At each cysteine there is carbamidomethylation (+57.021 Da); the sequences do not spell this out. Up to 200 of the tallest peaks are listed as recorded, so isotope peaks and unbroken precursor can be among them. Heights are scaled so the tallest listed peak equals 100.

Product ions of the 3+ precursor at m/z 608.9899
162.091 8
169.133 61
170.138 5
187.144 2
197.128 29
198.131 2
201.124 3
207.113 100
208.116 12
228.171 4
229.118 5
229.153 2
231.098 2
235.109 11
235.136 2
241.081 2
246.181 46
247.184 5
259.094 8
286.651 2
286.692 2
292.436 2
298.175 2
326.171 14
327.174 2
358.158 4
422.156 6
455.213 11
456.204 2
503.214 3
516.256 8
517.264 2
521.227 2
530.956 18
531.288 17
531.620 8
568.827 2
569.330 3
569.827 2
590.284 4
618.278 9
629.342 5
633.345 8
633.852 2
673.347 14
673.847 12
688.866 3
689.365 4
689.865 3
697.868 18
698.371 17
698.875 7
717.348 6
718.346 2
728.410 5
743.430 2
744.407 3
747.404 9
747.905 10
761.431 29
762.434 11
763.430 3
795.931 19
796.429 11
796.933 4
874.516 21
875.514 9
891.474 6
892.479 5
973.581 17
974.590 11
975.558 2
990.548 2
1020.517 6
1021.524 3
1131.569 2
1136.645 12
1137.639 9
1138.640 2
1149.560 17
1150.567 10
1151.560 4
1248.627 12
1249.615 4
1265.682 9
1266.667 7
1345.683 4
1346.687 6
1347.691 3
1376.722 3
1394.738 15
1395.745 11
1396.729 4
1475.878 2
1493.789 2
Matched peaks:
246.181,y2 +VK
761.431,y6
874.516,y7 +L
973.581,y8 +V
1136.645,y9 +Y
568.827,y9 2+
1265.682,y10 +E
633.345,y10 2+
1394.738,y11 +E
697.868,y11 2+
1493.789,y12 +V
747.404,y12 2+
795.931,y13 2+ +P
530.956,y13 3+
235.109,b2 +SF
228.171,y2-H2O
229.153,y2-NH3
743.430,y6-H2O
744.407,y6-NH3
1376.722,y11-H2O
688.866,y11-H2O 2+
689.365,y11-NH3 2+
207.113,a2
169.133,int(PV-CO)
197.128,int(PV)
201.124,int(VE-CO)
229.118,int(VE)
231.098,int(EE-CO)
241.081,int(EE-H2O)
259.094,int(EE)
326.171,int(PVE)
358.158,int(VEE)
422.156,int(EEY)
455.213,int(PVEE)
516.256,int(PRFD)
521.227,int(VEEY)
618.278,int(PVEEY)
717.348,int(PVEEYV)
170.138,int(PV-CO) isotope
198.131,int(PV) isotope
208.116,a2 isotope
247.184,y2 isotope
327.174,int(PVE) isotope
517.264,int(PRFD) isotope
531.288,y13 3+ isotope
531.620,y13 3+ 2nd isotope
569.330,y9 2+ isotope
633.852,y10 2+ isotope
689.865,y11-NH3 2+ isotope
698.371,y11 2+ isotope
698.875,y11 2+ 2nd isotope
718.346,int(PVEEYV) isotope
747.905,y12 2+ isotope
762.434,y6 isotope
796.429,y13 2+ isotope
796.933,y13 2+ 2nd isotope
875.514,y7 isotope
974.590,y8 isotope
1137.639,y9 isotope
1138.640,y9 2nd isotope
1395.745,y11 isotope
Interpretation: SFPVEEYVLPRFDVK
Posterior probability: 99%
Formula: C87H129N19O24 | Theoretical neutral mass: 1823.9458 Da | Error: +1.1 ppm | Matched intensity: 80% | Cleavages seen: 9 of 14 | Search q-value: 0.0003 | Source protein: TEP1-F (RvY_13322, A0A1D1VMF5) | Location: 263-277

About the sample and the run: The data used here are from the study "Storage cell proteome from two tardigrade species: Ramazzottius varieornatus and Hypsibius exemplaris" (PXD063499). Species in the dataset: Ramazzottius varieornatus and Hypsibius exemplaris. Conditions of this sample: material: storage cells; treatment: starved 48 h. The proteins were cleaved with trypsin. Run on Orbitrap Exploris 480, fragmented with HCD.